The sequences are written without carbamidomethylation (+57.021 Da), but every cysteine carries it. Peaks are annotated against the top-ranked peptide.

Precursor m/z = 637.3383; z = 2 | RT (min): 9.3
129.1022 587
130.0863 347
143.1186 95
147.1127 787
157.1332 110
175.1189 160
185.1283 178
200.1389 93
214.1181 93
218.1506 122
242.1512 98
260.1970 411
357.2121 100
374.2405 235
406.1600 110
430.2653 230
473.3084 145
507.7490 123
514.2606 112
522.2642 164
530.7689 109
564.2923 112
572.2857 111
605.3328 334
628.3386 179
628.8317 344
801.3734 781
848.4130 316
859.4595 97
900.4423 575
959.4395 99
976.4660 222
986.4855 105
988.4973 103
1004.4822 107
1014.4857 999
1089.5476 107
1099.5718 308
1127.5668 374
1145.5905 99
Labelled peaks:
129.1022	y1-H2O+
130.0863	y1-NH3+
147.1127	y1+
214.1181	VN internal
260.1970	y2+
357.2121	y3-NH3+
374.2405	y3+
473.3084	y4+
507.7490	b9++
514.2606	b4+
564.2923	b10++
572.2857	y10-NH3++
628.3386	p-H2O++
628.8317	p-NH3++
801.3734	b7+
900.4423	b8+
986.4855	y9-H2O+
1004.4822	y9+
1014.4857	b9+
1099.5718	a10+
1127.5668	b10+
Call: LRDEGTEVNLK
Estimated confidence: 0.99
Close rivals: none found
Monoisotopic mass: 1272.6674 Da; Mass error: -4.2 ppm; Bond coverage: 6 of 10; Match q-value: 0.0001; Protein: Vitamin K-dependent protein C (proca, A0A8D3D1Q5); Protein positions: 253-263; Precursor neutral mass: 1272.662 Da

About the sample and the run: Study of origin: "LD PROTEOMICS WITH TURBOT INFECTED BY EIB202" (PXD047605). Species: Scophthalmus maximus. Conditions of this sample: material: liver lipid droplets; time: 48 hours post-injection; treatment: PBS injection (control). Digestion protease: trypsin. Instrument: Q Exactive HF (fragmentation by HCD).